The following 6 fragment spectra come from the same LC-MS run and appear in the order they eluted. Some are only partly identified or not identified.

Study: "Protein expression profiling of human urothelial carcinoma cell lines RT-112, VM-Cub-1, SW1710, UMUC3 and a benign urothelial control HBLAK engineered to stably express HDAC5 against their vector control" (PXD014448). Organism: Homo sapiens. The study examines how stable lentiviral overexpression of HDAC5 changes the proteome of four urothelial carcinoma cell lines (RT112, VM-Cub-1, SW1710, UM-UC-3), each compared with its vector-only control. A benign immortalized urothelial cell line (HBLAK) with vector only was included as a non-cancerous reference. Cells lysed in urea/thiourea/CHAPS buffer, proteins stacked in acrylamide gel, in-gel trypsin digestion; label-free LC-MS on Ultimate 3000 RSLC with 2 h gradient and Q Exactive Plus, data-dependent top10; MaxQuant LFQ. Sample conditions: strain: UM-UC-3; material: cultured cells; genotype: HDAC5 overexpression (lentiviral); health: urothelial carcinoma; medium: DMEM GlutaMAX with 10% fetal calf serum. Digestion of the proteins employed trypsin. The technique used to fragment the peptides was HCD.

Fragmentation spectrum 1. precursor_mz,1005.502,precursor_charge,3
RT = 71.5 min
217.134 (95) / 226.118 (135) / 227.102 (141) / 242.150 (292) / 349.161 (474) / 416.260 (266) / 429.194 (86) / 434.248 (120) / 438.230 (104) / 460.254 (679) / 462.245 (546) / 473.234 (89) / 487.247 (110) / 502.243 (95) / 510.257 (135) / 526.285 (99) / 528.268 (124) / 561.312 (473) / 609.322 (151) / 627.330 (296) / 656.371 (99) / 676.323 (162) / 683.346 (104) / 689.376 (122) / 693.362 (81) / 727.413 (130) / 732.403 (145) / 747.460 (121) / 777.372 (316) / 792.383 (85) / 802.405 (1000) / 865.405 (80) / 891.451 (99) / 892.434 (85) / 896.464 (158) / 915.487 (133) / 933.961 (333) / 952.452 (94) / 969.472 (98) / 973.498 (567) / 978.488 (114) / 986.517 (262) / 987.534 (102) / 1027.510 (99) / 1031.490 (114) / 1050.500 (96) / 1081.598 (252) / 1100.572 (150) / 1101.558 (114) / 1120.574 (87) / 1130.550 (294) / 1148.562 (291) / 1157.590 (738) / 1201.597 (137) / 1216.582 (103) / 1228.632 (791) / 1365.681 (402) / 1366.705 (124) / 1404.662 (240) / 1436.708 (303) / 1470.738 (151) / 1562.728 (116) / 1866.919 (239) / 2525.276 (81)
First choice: [Carbamidomethyl]-GPHLVQSDGTVPFWAHAGNAIPSSDQIR - 65% / GPH[Carbamidomethyl]LVQSDGTVPFWAHAGNAIPSSDQIR - 5%
What each peak is, assuming the first:
242.150	int. QI
349.161	b3+
416.260	y3+
434.248	a4+
462.245	b4+
502.243	int. PFWA
561.312	b5+
683.346	y13++
689.376	b6+
802.405	y7+
915.487	y8+
933.961	y17++
986.517	y9+
1031.490	b10-H2O+
1050.500	b20++
1100.572	y10+
1120.574	a11+
1130.550	b11-H2O+
1148.562	b11+
1157.590	y11+
1228.632	y12+
1365.681	y13+
1436.708	y14+
1866.919	y17+

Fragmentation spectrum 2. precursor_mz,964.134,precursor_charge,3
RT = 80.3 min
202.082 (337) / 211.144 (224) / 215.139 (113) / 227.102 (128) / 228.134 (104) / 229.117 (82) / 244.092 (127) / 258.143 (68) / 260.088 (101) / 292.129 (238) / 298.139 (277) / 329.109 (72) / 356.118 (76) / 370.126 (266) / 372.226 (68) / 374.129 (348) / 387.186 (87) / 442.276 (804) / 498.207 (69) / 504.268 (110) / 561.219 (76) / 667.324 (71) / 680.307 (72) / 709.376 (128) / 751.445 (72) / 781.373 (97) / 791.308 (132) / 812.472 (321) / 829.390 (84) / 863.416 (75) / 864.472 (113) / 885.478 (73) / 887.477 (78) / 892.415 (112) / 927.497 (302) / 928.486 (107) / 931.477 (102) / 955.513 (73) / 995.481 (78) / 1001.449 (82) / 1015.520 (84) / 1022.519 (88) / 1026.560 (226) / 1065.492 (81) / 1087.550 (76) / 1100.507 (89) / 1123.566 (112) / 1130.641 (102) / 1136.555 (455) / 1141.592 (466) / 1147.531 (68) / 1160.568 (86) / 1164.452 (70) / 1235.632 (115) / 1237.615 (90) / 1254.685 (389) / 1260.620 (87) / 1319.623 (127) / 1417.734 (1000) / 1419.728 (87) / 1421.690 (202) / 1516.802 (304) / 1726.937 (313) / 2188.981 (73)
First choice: [Carbamidomethyl]-GSGDPSSSSSSGNPLVYLDVDANGKPLGR - 30%
What each peak is:
202.082	b2+
211.144	int. PL
229.117	int. LD
260.088	int. SGD
356.118	b4-H2O+
374.129	b4+
442.276	y4+
709.376	y13++
812.472	y8+
927.497	y9+
1026.560	y10+
1123.566	y22++
1141.592	y11+
1164.452	b13+
1254.685	y12+
1417.734	y13+
1516.802	y14+
1726.937	y16+

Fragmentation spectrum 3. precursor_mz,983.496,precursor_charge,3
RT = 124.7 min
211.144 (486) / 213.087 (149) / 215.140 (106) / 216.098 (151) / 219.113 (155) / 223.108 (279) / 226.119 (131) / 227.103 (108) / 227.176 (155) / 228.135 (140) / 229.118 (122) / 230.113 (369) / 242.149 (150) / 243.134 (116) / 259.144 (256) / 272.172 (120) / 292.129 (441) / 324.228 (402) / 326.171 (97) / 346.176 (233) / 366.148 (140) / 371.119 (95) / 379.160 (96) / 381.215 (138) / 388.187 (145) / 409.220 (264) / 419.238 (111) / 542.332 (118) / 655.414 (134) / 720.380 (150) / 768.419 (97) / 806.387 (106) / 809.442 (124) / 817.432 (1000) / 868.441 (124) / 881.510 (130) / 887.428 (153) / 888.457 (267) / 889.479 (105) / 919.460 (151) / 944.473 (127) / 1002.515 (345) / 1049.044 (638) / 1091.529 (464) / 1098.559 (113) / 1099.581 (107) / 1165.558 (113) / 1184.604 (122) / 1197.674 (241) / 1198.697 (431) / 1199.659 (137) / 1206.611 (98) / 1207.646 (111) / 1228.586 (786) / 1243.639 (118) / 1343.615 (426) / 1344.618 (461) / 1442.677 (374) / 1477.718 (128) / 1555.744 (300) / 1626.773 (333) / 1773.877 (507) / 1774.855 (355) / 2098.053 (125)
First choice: LSYQSGDVPLIFALVDHGDISFYSFR with an M+2 precursor - 98%
PTMs: none
Backbone bonds with an ion: 13 of 25
Source protein: tRNA-splicing endonuclease subunit Sen54 (TSEN54, Q7Z6J9)
Protein's organism: Homo sapiens
What each peak is:
324.228	int. PLI
346.176	b3-H2O+
379.160	int. SYQ
409.220	y3+
542.332	int. PLIFA
655.414	int. PLIFAL
806.387	y6+
887.428	y15++
919.460	y7+
1049.044	y18++
1091.529	y9+
1098.559	y19++
1184.604	y21++
1228.586	y10+
1343.615	y11+
1344.618	y11+ 13C
1442.677	y12+
1555.744	y13+
1626.773	y14+
1773.877	y15+

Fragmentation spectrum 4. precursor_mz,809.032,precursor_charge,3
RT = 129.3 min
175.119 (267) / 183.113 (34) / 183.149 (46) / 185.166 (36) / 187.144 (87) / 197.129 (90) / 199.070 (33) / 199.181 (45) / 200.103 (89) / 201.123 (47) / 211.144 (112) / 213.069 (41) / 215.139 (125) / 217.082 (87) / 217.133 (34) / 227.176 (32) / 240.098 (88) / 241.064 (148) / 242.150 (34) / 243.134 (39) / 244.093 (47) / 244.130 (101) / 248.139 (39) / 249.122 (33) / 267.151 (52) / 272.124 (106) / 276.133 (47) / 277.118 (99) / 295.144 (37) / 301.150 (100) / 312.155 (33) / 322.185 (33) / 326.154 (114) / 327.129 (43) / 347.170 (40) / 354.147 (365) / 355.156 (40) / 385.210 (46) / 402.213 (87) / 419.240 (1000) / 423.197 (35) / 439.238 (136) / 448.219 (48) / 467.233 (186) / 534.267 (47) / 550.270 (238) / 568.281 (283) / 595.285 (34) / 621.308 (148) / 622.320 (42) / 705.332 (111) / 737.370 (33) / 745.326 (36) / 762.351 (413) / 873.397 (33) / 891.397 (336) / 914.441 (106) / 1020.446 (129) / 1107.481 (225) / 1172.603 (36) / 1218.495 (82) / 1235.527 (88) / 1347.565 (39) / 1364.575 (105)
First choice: C[Pyro-carbamidomethyl]PLLTAQFFEQSEEGGNDPFR - 75%
What each peak is:
175.119	y1+
183.149	int. PL-CO
187.144	int. LT-CO
197.129	int. LT-H2O
199.070	int. SE-H2O
199.181	int. LL-CO
200.103	int. AQ
211.144	int. PL
213.069	a2+
215.139	int. LT
217.082	int. SE
227.176	int. LL
241.064	b2+
244.093	int. EGG
248.139	int. QF-CO
249.122	int. FE-CO
267.151	int. FF-CO
276.133	int. QF
277.118	int. FE
295.144	int. FF
301.150	int. TAQ
322.185	y2+
326.154	a3+
327.129	int. NDP
347.170	int. AQF
354.147	b3+
402.213	y3-NH3+
419.240	y3+
439.238	a4+
448.219	int. TAQF
467.233	b4+
534.267	y4+
550.270	b5-H2O+
568.281	b5+
621.308	b6-H2O+
705.332	y6+
745.326	y7-NH3+
762.351	y7+
873.397	y8-H2O+
891.397	y8+
914.441	b8+
1020.446	y9+
1107.481	y10+
1218.495	y11-NH3+
1235.527	y11+
1364.575	y12+

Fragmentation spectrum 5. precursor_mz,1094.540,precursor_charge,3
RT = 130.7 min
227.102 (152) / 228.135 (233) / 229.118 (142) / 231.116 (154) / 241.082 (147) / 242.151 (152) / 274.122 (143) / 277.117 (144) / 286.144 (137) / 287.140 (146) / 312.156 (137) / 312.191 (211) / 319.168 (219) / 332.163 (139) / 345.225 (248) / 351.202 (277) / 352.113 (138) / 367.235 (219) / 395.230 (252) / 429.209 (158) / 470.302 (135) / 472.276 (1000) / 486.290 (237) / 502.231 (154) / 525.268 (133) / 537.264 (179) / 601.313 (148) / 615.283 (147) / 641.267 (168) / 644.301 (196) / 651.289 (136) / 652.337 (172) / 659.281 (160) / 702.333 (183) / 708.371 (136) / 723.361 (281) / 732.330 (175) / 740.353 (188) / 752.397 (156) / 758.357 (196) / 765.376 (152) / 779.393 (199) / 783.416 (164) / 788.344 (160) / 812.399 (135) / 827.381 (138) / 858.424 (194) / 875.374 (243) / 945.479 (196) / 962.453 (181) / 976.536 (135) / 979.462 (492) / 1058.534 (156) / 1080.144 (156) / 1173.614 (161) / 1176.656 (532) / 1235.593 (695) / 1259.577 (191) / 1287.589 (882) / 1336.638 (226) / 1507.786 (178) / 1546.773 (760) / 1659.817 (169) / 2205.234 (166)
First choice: EESLAEVVC[Carbamidomethyl]LEM[Oxidation]VDLPLTGAQAELEGEFGK with an M+2 precursor - 90%
PTMs: carbamidomethylation on C9 and oxidation on M12
Backbone bonds with an ion: 10 of 29
Source protein: ER membrane protein complex subunit 1 (EMC1, Q8N766)
Protein's organism: Homo sapiens
What each peak is:
241.082	b2-H2O+
312.191	int. PLT
351.202	y3+
502.231	int. VC[Carbamidomethyl]LE
537.264	y5+
641.267	b6-H2O+
659.281	b6+
740.353	b7-H2O+
758.357	b7+
765.376	y15-NH3++
779.393	y7+
962.453	y9-NH3+
979.462	y9+
1235.593	y12+
1259.577	b11+
1336.638	y13+
1546.773	y15+

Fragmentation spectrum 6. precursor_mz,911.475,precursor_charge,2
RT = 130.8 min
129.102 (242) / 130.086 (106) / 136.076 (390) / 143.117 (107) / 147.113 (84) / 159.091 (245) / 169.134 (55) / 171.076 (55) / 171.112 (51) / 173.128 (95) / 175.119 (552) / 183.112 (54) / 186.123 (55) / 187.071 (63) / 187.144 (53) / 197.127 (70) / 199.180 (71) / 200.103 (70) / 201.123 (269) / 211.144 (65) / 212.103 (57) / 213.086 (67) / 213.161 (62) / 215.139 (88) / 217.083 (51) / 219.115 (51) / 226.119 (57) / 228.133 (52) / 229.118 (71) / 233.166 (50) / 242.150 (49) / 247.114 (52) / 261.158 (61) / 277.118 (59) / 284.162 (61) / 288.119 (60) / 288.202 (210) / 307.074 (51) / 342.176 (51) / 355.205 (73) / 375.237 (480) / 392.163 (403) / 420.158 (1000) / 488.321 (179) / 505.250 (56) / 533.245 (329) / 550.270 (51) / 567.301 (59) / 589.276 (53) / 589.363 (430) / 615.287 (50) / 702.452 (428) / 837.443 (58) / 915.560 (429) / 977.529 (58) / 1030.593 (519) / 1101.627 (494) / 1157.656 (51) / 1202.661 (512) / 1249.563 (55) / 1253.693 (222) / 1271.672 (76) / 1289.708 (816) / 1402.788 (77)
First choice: C[Pyro-carbamidomethyl]YILSTADNVLTLSLR - 75%
What each peak is:
136.076	imm(Y)
173.128	int. LS-CO
175.119	y1+
183.112	int. LS-H2O
187.071	int. AD
187.144	int. LT-CO
197.127	int. LT-H2O
201.123	int. LS
213.161	int. VL
215.139	int. LT
288.119	int. TAD
288.202	y2+
307.074	b2+
375.237	y3+
392.163	a3+
420.158	b3+
488.321	y4+
505.250	a4+
533.245	b4+
589.363	y5+
702.452	y6+
915.560	y8+
1030.593	y9+
1101.627	y10+
1202.661	y11+
1289.708	y12+
1402.788	y13+